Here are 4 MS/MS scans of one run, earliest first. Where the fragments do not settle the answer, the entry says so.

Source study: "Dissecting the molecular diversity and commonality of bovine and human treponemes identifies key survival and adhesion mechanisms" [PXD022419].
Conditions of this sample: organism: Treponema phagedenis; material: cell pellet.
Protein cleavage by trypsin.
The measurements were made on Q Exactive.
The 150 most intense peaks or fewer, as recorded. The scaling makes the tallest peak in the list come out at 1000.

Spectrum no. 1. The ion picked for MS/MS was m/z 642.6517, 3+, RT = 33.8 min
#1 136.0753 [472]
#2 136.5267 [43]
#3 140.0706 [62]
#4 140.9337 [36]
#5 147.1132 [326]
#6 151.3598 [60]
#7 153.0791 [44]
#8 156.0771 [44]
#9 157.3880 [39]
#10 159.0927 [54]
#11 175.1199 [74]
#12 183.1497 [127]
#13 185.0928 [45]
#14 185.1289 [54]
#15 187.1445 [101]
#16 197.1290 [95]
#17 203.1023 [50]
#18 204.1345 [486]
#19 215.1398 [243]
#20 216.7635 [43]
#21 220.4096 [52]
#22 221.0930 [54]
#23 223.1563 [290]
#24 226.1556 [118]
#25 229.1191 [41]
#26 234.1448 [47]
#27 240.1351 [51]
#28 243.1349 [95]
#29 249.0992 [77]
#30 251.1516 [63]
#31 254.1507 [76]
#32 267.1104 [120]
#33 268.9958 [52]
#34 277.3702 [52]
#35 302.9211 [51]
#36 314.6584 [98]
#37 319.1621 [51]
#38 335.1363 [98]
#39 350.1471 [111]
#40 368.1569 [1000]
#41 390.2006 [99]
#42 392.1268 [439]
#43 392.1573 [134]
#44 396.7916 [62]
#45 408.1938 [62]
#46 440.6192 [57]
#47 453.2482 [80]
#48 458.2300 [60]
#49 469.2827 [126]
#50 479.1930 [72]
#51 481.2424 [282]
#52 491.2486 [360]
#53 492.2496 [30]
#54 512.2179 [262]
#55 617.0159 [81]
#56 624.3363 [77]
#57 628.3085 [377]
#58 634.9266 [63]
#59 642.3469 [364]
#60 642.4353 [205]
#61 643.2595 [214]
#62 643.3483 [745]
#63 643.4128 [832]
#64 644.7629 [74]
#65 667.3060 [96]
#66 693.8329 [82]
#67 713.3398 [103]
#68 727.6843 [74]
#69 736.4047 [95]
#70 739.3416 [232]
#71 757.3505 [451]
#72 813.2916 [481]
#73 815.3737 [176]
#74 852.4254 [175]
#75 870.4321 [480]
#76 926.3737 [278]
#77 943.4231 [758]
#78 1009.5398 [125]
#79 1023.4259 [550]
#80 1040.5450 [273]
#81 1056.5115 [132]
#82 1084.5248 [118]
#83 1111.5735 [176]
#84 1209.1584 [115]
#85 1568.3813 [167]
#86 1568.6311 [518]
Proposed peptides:
1) TEHIYGNAGIIEHTAN[Deamidated]GK: 99%
Interpreted peaks: Y immonium at 136.0753, y1 at 147.1132, a2 at 203.1023, y2 at 204.1345, internal-IE-CO at 215.1398, internal-YG at 221.0930, internal-HI-CO at 223.1563, internal-IE at 243.1349, internal-EH-H2O at 249.0992, internal-HI at 251.1516, internal-EH at 267.1104, y6²⁺ at 314.6584, y3 at 319.1621, internal-YGN at 335.1363, b3-H2O at 350.1471, b3 at 368.1569, y4 at 390.2006, b7²⁺ at 408.1938, a4 at 453.2482, b4 at 481.2424, y5 at 491.2486, y5 isotope at 492.2496, y6 at 628.3085, y7-H2O at 739.3416, y7 at 757.3505, b7 at 815.3737, y8-H2O at 852.4254, y8 at 870.4321, b9 at 943.4231, y10 at 1040.5450, b10 at 1056.5115, y11 at 1111.5735

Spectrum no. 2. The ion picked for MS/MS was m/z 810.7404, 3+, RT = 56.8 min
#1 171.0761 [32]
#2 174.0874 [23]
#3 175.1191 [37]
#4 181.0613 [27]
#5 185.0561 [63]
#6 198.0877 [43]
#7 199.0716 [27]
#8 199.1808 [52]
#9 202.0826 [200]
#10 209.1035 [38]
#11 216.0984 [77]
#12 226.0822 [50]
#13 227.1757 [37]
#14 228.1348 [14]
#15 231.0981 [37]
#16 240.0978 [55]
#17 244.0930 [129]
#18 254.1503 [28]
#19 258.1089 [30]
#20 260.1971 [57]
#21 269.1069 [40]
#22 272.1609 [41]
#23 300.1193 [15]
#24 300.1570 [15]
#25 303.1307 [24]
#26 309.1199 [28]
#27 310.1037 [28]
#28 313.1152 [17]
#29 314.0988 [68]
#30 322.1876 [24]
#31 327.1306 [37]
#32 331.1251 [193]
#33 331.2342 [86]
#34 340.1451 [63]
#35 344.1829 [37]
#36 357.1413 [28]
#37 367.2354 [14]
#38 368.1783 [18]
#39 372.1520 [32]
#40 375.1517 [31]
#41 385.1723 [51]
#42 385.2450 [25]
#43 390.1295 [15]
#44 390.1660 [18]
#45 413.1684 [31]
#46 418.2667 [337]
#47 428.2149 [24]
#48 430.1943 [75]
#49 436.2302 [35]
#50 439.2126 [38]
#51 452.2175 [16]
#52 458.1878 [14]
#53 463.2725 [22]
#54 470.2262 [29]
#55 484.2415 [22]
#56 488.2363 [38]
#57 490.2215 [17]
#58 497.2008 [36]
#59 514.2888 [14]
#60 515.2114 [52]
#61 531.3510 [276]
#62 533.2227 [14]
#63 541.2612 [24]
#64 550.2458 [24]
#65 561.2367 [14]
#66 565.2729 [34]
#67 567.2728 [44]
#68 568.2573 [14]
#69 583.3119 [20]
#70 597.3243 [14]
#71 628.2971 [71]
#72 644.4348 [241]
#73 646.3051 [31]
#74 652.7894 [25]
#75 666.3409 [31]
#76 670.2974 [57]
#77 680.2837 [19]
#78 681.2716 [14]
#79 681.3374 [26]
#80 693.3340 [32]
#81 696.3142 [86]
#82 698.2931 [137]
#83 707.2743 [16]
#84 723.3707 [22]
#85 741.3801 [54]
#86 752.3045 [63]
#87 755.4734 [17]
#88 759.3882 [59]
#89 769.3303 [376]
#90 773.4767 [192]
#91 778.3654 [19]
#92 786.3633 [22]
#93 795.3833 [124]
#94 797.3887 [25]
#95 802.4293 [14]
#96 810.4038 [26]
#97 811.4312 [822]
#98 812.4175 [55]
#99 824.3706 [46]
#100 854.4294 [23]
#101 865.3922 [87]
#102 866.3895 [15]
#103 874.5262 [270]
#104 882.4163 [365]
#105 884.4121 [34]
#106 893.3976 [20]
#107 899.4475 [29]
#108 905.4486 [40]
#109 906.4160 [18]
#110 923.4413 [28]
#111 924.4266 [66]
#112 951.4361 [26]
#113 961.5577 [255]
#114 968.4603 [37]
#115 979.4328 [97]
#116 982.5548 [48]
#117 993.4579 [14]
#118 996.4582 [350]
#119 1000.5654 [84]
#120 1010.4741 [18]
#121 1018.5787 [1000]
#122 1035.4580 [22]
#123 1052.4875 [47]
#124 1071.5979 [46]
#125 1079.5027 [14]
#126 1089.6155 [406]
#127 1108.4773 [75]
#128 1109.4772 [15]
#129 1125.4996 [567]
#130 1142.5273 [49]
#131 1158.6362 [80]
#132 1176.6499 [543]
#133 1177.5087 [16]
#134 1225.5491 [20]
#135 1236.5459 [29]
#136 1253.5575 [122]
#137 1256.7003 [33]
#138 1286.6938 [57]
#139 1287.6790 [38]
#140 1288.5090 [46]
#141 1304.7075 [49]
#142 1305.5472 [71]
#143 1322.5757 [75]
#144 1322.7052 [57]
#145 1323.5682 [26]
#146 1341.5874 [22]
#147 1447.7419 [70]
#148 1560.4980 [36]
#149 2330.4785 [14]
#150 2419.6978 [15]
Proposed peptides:
1) SNEVMHALNEQSAGSTQ[Deamidated]ILSAIK at M+1: 90%
Interpreted peaks: a2 at 174.0874, b2-NH3 at 185.0561, internal-QS-H2O at 198.0877, internal-IL-CO at 199.1808, b2 at 202.0826, internal-HA at 209.1035, internal-QS at 216.0984, internal-NE-H2O at 226.0822, internal-IL at 227.1757, internal-LN at 228.1348, internal-TQ[Deamidated] at 231.0981, internal-EQ-H2O at 240.0978, internal-NE at 244.0930, internal-LSA-H2O at 254.1503, internal-EQ at 258.1089, y2 at 260.1971, internal-MH at 269.1069, internal-LSA at 272.1609, a3 at 303.1307, b3-H2O at 313.1152, b3-NH3 at 314.0988, internal-HAL at 322.1876, b3 at 331.1251, y3 at 331.2342, internal-MHA at 340.1451, internal-TQ[Deamidated]I at 344.1829, internal-VMH at 368.1783, internal-NEQ at 372.1520, internal-GSTQ[Deamidated] at 375.1517, b7²⁺ at 385.1723, internal-ILSA at 385.2450, b4-NH3 at 413.1684, y4 at 418.2667, internal-ALNE at 428.2149, b4 at 430.1943, internal-HALN at 436.2302, internal-VMHA at 439.2126, b9-NH3²⁺ at 490.2215, y5 at 531.3510, b5 at 561.2367, y6 at 644.4348, a6 at 670.2974, b6-H2O at 680.2837, b6-NH3 at 681.2716, b6 at 698.2931, b7-NH3 at 752.3045, y7-H2O at 755.4734, b7 at 769.3303, y7 at 773.4767, precursor³⁺ at 810.4038, b8-NH3 at 865.3922, b8-NH3 isotope at 866.3895, y8 at 874.5262, b8 at 882.4163, b17²⁺ at 893.3976, y9 at 961.5577, a9 at 968.4603, b9-NH3 at 979.4328, b9 at 996.4582, y10-H2O at 1000.5654, y10 at 1018.5787, y11-H2O at 1071.5979, y11 at 1089.6155, b10-NH3 at 1108.4773, b10-NH3 isotope at 1109.4772, b10 at 1125.4996, y12-H2O at 1158.6362, y12 at 1176.6499, b11 at 1253.5575, y13-H2O at 1286.6938, y13-NH3 at 1287.6790, y13 at 1304.7075, b12-H2O at 1322.5757, b12-H2O isotope at 1323.5682

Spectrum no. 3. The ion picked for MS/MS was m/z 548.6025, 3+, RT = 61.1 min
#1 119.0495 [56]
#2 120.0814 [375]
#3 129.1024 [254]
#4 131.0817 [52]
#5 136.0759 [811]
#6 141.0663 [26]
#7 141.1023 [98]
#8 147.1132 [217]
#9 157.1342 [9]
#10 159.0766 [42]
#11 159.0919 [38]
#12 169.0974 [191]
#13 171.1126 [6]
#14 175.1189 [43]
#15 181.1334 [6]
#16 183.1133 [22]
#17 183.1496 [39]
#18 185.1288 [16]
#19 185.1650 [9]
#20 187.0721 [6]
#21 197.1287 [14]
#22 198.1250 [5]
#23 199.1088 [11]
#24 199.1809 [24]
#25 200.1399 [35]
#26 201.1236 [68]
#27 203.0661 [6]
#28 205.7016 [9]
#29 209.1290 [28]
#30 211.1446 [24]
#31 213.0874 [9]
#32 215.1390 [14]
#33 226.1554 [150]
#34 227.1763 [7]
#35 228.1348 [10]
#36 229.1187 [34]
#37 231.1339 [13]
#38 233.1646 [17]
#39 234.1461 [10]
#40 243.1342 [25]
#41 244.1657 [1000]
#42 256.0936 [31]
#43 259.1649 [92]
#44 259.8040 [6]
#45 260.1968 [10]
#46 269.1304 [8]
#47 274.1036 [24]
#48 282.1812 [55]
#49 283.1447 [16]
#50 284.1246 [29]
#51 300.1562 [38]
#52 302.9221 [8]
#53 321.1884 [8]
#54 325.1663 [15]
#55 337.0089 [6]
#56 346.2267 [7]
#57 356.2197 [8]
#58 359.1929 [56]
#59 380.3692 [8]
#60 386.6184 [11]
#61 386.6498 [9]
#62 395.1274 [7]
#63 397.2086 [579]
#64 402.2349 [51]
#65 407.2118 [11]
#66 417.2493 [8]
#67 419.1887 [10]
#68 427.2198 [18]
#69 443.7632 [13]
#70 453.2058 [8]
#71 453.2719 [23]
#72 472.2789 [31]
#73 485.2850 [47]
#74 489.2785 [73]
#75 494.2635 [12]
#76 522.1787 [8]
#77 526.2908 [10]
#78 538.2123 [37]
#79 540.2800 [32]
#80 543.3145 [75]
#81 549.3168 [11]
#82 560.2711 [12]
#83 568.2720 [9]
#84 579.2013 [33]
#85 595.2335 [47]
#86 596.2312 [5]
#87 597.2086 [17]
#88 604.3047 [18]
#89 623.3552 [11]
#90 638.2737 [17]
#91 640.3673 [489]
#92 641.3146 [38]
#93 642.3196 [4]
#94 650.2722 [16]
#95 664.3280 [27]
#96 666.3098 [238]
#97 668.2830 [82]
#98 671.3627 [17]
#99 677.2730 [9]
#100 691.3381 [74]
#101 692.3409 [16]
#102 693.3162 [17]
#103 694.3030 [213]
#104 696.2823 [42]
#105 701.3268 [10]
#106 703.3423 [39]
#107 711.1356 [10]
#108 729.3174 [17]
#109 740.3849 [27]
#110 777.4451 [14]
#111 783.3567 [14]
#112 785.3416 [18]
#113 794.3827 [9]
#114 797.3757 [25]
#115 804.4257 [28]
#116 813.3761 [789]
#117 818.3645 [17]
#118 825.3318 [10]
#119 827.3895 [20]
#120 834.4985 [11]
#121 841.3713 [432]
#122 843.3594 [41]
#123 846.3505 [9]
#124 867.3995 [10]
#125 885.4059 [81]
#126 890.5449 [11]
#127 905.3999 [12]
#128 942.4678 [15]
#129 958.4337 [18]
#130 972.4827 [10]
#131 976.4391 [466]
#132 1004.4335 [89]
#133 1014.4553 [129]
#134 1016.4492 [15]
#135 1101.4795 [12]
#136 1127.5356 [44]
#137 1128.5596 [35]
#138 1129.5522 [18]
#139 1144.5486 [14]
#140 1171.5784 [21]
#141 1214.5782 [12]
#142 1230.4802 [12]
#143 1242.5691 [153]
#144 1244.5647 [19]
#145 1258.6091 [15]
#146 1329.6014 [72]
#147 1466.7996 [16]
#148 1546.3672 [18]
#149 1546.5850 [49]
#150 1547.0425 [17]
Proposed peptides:
1) ASDIEGVFYPAIDPK and a sodium ion in place of a proton (+21.982 Da), position not fixed by the fragments: 90%
Interpreted peaks: F immonium at 120.0814, y1-H2O at 129.1024, a2 at 131.0817, Y immonium at 136.0759, b2-H2O at 141.0663, internal-PA-CO at 141.1023, y1 at 147.1132, internal-AI-CO at 157.1342, b2 at 159.0766, internal-PA at 169.0974, internal-AI at 185.1288, internal-DI-CO at 201.1236, internal-SD at 203.0661, internal-DP at 213.0874, y2-H2O at 226.1554, internal-DI at 229.1187, y2 at 244.1657, b3-H2O at 256.0936, b3 at 274.1036, internal-PAI at 282.1812, internal-AID at 300.1562, y3 at 359.1929, internal-PAID at 397.2086, y4 at 472.2789, internal-PAIDP at 494.2635, y5-NH3 at 526.2908, b5 at 538.2123, y5 at 543.3145, b6 at 595.2335, b6 isotope at 596.2312, y6 at 640.3673, a7 at 666.3098, b7 at 694.3030, a8 at 813.3761, b8 at 841.3713, a9 at 976.4391, b9 at 1004.4335, b10 at 1101.4795

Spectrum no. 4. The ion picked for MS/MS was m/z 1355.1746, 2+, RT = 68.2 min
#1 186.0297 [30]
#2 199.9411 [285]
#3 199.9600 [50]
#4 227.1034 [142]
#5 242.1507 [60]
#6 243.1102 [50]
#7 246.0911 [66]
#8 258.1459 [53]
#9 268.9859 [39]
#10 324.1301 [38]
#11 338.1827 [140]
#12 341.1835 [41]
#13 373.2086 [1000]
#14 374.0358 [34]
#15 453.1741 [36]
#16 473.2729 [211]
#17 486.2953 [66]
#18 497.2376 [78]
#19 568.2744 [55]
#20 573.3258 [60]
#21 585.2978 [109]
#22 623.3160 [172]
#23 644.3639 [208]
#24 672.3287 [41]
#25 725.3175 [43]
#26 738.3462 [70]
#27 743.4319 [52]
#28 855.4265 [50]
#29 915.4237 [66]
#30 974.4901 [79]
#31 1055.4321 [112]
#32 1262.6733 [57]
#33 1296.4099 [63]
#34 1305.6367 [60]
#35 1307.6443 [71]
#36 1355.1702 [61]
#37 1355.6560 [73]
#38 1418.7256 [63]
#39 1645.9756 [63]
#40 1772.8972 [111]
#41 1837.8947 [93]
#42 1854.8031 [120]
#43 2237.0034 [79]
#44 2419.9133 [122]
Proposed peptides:
1) SALQNASSIASLM[Oxidation]LTTEC[Carbamidomethyl]AVASIPEK at M+1: 80%
2) SALQN[Deamidated]ASSIASLM[Oxidation]LTTEC[Carbamidomethyl]AVASIPEK: 5%
The extra dalton could be deamidation or an isotope peak.
Interpreted peaks, assuming the first: internal-PE at 227.1034, internal-LQ at 242.1507, internal-QN at 243.1102, y2-H2O at 258.1459, y3 at 373.2086, y4 at 486.2953, b5-NH3 at 497.2376, b6-NH3 at 568.2744, y5 at 573.3258, b6 at 585.2978, y6 at 644.3639, b7 at 672.3287, y7 at 743.4319, b9-NH3 at 855.4265, y9 at 974.4901, y12 at 1305.6367, y13 at 1418.7256